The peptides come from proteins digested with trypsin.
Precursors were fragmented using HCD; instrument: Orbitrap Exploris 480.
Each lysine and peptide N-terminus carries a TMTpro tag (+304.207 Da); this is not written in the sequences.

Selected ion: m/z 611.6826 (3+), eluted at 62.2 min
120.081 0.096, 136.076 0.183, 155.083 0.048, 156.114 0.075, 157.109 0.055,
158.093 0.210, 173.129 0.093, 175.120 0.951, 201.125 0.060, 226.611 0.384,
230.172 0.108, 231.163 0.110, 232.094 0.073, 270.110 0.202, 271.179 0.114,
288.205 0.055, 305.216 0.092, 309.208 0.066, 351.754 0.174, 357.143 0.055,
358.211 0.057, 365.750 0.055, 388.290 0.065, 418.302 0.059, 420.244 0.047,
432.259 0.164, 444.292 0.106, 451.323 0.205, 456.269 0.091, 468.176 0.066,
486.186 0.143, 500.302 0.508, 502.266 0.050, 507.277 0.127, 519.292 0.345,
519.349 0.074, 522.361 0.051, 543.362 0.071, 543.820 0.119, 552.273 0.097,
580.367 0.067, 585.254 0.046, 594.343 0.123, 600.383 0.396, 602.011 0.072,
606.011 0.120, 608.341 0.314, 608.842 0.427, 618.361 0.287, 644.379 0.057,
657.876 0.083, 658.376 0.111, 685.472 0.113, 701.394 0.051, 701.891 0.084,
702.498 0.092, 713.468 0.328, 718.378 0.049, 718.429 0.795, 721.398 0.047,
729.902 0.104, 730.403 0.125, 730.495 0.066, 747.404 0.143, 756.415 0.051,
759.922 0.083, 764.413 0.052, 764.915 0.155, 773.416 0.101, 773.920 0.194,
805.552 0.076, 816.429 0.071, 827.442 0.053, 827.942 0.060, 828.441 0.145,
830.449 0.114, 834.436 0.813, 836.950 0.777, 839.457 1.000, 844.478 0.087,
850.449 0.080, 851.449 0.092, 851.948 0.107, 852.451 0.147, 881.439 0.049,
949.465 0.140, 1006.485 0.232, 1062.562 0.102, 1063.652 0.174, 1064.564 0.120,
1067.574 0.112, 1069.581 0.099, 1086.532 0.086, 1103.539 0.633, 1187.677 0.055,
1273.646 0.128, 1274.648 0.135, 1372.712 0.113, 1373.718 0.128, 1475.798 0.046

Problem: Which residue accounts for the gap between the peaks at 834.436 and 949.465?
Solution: The interval measures 115.029 and matches aspartate (D), residue mass 115.027.

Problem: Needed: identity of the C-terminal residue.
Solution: Arginine, symbol R.

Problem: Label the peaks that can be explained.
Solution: y(1) +R 175.120, y(2) +L 288.205, y(4) +GS 432.259, y(5) +S 519.292, y(6) +V 618.361, y(7) +E 747.404, y(8) +S 834.436, y(9) +D 949.465, y(10) +G 1006.485, y(11) +P 1103.539, y(11)(2+) 552.273, y(13) +GL 1273.646, y(14) +V 1372.712, b(1)(2+) +R 231.163, b(3)(2+) +VG 309.208, b(4) +L 730.495, b(4)(2+) 365.750, b(7)(2+) +PGD 500.302, b(8)(2+) +S 543.820, b(9)(2+) +E 608.341, b(10)(2+) +V 657.876, b(11)(2+) +S 701.394, b(12)(2+) +G 729.902, b(13)(2+) +S 773.416, y(1)-H2O 157.109, y(1)-NH3 158.093, y(2)-NH3 271.179, y(3)-NH3 358.211, y(5)-NH3 502.266, y(8)-H2O 816.429, b(2)-NH3 543.362, b(3)-NH3 600.383, b(4)-NH3 713.468, b(13)-H2O(2+) 764.413, a(4) 702.498, prec-NH3(3+) 606.011, int PG 155.083, int SL-CO 173.129, int SL 201.125, int SGS 232.094, int PGD 270.110, int PGDS 357.143, int PGDSE 486.186, int PGDSEV 585.254, whole tag 305.216, b(9)(2+) 13C 608.842, b(10)(2+) 13C 658.376, b(11)(2+) 13C 701.891, b(12)(2+) 13C 730.403, y(13) 13C 1274.648, y(14) 13C 1373.718

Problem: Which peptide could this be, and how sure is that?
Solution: RVGLPGDSEVSGSLR - high, 99%

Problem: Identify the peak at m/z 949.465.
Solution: m/z: 949.465 | Ion: y(9) | Description: the last 9 residues (DSEVSGSLR), charge 1+

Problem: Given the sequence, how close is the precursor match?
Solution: Against the calculated m/z of 611.6765, the error is +10.0 ppm.

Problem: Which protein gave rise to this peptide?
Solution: Centriolar coiled-coil protein of 110 kDa (Ccp110, Q7TSH4), residues 158 to 172.

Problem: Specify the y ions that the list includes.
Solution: y1, y2, y4, y5, y6, y7, y8, y9, y10, y11, y13 and y14.